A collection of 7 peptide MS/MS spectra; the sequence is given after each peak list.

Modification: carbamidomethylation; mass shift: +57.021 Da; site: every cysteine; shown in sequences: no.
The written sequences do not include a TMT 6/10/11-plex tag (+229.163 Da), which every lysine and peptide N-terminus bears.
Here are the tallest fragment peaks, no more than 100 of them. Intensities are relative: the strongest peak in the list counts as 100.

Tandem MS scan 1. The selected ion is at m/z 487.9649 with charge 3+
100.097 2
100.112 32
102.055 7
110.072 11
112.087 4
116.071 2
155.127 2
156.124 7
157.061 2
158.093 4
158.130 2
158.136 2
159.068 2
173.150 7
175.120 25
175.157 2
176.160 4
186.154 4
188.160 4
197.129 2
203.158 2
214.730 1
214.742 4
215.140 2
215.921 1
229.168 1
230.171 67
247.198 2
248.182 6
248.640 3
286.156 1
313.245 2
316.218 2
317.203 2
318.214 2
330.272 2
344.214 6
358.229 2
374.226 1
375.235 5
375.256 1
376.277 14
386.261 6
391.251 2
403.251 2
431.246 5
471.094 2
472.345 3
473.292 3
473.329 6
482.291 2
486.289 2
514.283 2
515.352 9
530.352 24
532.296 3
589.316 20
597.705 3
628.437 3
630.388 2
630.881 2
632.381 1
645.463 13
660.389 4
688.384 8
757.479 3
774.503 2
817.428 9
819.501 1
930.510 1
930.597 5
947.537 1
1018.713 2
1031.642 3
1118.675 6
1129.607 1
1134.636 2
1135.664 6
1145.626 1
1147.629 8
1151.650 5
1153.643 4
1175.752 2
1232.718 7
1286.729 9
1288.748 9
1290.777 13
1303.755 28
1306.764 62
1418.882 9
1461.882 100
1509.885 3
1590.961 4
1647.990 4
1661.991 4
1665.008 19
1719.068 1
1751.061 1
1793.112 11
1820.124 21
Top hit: NSTGVEIKR 99%
Modified residues: only the fixed ones
Elemental formula: C57[13C]8H114N16[15N]2O19
Interpreted peaks:
175.12  y1 +R
645.46  y3 +IK
774.50  y4 +E
930.60  y6 +GV
1031.64  y7 +T
1118.68  y8 +S
344.21  b1 +N
431.25  b2 +S
532.30  b3 +T
589.32  b4 +G
688.38  b5 +V
817.43  b6 +E
930.51  b7 +I
158.09  y1-NH3
515.35  y2-NH3
628.44  y3-NH3
757.48  y4-NH3
514.28  b3-H2O
316.22  a1
403.25  a2
660.39  a5
482.29  p-NH3+++
1461.88  p
102.06  imm E
112.09  imm R-NH3
230.17  intact tag

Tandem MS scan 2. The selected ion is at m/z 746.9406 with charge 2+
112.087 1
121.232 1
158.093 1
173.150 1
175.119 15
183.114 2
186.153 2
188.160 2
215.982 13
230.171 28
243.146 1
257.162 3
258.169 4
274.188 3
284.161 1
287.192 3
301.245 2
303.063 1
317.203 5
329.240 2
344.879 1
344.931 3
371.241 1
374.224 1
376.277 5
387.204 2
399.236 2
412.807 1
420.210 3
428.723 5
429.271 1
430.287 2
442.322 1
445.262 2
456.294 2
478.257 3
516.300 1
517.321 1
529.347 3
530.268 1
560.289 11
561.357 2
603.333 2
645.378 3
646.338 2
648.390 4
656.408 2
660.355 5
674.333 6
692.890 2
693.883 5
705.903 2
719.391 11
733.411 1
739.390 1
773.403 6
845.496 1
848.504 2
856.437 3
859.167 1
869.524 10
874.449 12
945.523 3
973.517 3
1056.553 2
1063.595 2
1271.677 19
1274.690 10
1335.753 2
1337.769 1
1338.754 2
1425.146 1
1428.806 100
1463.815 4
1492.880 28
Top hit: SISQSISGQK 90%
Modified residues: only the fixed ones
Elemental formula: C58[13C]8H115N15[15N]2O21
Interpreted peaks:
376.28  y1 +K
561.36  y3 +GQ
648.39  y4 +S
848.50  y6 +SI
1063.60  y8 +SQ
317.20  b1 +S
430.29  b2 +I
517.32  b3 +S
645.38  b4 +Q
845.50  b6 +SI
1492.88  p
230.17  intact tag

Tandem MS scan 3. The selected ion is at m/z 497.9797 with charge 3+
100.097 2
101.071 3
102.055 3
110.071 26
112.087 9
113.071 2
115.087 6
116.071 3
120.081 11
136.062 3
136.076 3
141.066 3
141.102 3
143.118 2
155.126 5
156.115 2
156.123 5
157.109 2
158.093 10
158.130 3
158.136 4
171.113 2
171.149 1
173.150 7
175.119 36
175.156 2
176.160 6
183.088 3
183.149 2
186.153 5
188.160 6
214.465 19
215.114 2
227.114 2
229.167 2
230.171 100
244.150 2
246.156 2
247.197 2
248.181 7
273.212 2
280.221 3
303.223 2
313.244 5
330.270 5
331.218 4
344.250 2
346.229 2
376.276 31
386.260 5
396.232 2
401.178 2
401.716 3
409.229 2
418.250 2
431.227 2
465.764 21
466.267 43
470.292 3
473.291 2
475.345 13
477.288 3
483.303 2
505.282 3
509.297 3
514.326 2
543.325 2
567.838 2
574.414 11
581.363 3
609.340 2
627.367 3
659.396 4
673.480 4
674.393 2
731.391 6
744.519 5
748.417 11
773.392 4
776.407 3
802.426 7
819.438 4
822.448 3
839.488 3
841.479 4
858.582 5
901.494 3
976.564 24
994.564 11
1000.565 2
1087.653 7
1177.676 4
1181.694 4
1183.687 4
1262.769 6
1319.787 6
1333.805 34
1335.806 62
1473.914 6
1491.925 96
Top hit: TSSSRAVVVK 90%
Modified residues: only the fixed ones
Elemental formula: C59[13C]8H120N16[15N]2O19
Interpreted peaks:
376.28  y1 +K
475.35  y2 +V
574.41  y3 +V
673.48  y4 +V
744.52  y5 +A
581.36  y9++
331.22  b1 +T
418.25  b2 +S
505.28  b3 +S
748.42  b5 +SR
509.30  b8++ +AVV
731.39  b5-NH3
802.43  b6-NH3
401.72  b6-NH3++
901.49  b7-NH3
1000.57  b8-NH3
303.22  a1
477.29  a3
1491.93  p
112.09  imm R-NH3
230.17  intact tag

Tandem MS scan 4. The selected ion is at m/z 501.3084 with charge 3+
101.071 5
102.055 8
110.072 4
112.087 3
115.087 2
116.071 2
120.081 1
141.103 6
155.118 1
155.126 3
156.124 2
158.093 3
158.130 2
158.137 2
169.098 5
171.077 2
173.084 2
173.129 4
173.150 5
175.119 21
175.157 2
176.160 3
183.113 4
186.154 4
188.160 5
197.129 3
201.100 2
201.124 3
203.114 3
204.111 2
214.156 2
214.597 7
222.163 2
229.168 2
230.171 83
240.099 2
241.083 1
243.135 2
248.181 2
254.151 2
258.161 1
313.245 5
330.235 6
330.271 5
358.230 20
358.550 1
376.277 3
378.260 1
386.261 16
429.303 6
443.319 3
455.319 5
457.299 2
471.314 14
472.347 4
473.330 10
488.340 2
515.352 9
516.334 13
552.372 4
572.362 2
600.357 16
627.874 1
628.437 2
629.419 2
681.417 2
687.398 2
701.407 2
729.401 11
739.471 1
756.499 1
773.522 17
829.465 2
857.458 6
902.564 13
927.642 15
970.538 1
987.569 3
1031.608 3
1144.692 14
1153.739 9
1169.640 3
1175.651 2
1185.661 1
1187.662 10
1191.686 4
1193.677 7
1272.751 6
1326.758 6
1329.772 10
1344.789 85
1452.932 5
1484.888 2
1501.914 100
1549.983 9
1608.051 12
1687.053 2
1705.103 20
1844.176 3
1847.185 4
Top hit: QIEEQIKR 99%
Modified residues: only the fixed ones
Elemental formula: C60[13C]8H118N16[15N]2O19
Interpreted peaks:
175.12  y1 +R
773.52  y4 +QIK
902.56  y5 +E
1031.61  y6 +E
1144.69  y7 +I
358.23  b1 +Q
471.31  b2 +I
600.36  b3 +E
729.40  b4 +E
857.46  b5 +Q
970.54  b6 +I
158.09  y1-NH3
515.35  y2-NH3
628.44  y3-NH3
756.50  y4-NH3
330.24  a1
443.32  a2
572.36  a3
701.41  a4
829.47  a5
1501.91  p
101.07  imm Q
102.06  imm E
112.09  imm R-NH3
230.17  intact tag

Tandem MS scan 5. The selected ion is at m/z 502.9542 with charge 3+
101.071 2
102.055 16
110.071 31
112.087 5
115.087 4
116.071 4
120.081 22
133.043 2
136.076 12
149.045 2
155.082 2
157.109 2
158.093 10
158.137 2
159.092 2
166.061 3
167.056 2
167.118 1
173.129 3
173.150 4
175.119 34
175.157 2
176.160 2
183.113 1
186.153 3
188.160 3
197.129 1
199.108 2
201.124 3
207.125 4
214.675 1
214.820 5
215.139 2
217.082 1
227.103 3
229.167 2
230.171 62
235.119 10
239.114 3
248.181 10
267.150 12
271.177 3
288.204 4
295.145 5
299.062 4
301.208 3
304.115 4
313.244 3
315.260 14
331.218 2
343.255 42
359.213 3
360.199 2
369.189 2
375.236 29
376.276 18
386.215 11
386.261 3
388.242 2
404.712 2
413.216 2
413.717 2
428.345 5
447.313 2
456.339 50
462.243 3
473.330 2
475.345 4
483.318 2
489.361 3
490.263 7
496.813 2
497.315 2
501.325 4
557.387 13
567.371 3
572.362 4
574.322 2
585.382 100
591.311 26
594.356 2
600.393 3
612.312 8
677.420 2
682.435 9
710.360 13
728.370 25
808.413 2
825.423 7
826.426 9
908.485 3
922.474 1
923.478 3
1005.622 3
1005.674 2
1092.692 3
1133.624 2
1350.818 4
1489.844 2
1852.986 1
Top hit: LIEPPHTDSLR 99%
Modified residues: only the fixed ones
Elemental formula: C64[13C]4H112N17[15N]O20
Interpreted peaks:
175.12  y1 +R
288.20  y2 +L
375.24  y3 +S
490.26  y4 +D
591.31  y5 +T
728.37  y6 +H
825.42  y7 +P
413.22  y7++
922.47  y8 +P
343.26  b1 +L
456.34  b2 +I
585.38  b3 +E
682.44  b4 +P
157.11  y1-H2O
158.09  y1-NH3
271.18  y2-NH3
710.36  y6-H2O
567.37  b3-H2O
315.26  a1
428.35  a2
557.39  a3
173.13  internal-SL-CO
183.11  internal-SL-H2O
199.11  internal-EP-CO
201.12  internal-SL
207.13  internal-PH-CO
217.08  internal-TD
227.10  internal-EP
235.12  internal-PH
239.11  internal-HT
304.12  internal-TDS
102.06  imm E
110.07  imm H
112.09  imm R-NH3
230.17  intact tag

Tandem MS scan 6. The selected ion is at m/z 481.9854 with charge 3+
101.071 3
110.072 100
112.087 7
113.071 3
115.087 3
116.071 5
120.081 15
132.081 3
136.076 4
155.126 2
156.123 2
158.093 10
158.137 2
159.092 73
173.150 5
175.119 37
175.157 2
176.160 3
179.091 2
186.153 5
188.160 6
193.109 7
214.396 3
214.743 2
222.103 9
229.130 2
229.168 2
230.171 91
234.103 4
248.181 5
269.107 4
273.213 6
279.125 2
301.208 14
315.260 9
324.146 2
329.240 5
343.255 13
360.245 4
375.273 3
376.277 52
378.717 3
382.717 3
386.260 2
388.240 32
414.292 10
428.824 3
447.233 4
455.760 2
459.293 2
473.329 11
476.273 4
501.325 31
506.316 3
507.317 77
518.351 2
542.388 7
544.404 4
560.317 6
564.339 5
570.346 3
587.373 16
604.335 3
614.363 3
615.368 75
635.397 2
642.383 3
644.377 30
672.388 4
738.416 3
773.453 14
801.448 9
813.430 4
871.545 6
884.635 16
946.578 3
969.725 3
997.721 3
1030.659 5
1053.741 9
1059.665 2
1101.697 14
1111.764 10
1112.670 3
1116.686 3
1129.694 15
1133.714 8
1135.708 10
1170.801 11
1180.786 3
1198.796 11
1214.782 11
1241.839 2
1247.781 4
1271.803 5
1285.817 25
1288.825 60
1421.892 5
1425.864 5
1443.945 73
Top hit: LALKLGGSAR 99%
Modified residues: only the fixed ones
Elemental formula: C59[13C]8H120N16[15N]2O16
Interpreted peaks:
175.12  y1 +R
447.23  y5
560.32  y6 +L
459.29  y7++ +K
1030.66  y8 +L
1101.70  y9 +A
343.26  b1 +L
414.29  b2 +A
884.64  b4 +LK
997.72  b5 +L
1111.76  b7 +GG
1198.80  b8 +S
158.09  y1-NH3
229.13  y2-NH3
507.32  y8-NH3++
1180.79  b8-H2O
315.26  a1
969.73  a5
1170.80  a8
1443.95  p
112.09  imm R-NH3
230.17  intact tag

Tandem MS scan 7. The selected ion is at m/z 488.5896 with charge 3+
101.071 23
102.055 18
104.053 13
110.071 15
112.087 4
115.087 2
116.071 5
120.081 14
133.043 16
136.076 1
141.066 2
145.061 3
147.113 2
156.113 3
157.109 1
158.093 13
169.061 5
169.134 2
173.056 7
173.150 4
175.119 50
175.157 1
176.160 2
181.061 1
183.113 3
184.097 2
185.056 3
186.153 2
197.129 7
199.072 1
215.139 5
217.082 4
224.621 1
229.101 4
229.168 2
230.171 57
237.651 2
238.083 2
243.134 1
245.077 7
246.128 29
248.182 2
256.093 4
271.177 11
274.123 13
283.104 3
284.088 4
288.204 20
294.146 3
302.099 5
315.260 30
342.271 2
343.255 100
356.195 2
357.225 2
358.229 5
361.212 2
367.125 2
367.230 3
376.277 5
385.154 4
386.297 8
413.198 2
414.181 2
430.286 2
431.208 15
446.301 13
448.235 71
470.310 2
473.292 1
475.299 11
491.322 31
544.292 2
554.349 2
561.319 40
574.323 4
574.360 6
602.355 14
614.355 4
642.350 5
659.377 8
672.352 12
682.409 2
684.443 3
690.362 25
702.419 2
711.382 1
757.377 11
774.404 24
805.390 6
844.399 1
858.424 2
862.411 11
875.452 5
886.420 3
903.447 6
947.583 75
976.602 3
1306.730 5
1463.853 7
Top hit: LMQGDEICLR 99%
Modified residues: only the fixed ones
Elemental formula: C58[13C]4H107N16[15N]O19S2
Interpreted peaks:
175.12  y1 +R
288.20  y2 +L
448.24  y3 +C
224.62  y3++
561.32  y4 +I
690.36  y5 +E
805.39  y6 +D
862.41  y7 +G
343.26  b1 +L
602.36  b3 +MQ
659.38  b4 +G
774.40  b5 +D
903.45  b6 +E
157.11  y1-H2O
158.09  y1-NH3
271.18  y2-NH3
431.21  y3-NH3
544.29  y4-NH3
672.35  y5-H2O
844.40  y7-H2O
642.35  b4-NH3
757.38  b5-NH3
886.42  b6-NH3
315.26  a1
446.30  a2
574.36  a3
875.45  a6
145.06  internal-GD-CO
173.06  internal-GD
215.14  internal-EI-CO
217.08  internal-DE-CO
243.13  internal-EI
245.08  internal-DE
246.13  internal-IC-CO
274.12  internal-IC
284.09  internal-GDE-H2O
302.10  internal-GDE
101.07  imm Q
102.06  imm E
104.05  imm M
112.09  imm R-NH3
133.04  imm C(cam)
230.17  intact tag

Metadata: The analysed material came from Homo sapiens. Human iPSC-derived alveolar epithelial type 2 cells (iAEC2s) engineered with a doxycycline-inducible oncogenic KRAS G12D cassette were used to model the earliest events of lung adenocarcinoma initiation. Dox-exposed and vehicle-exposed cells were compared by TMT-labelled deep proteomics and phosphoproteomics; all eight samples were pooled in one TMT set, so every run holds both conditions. Peptides were generated by digestion with trypsin. Mass spectrometer: Q Exactive HF-X. These are deconvoluted peaks, so an ion of higher charge, the precursor included, can appear at its 1+ m/z.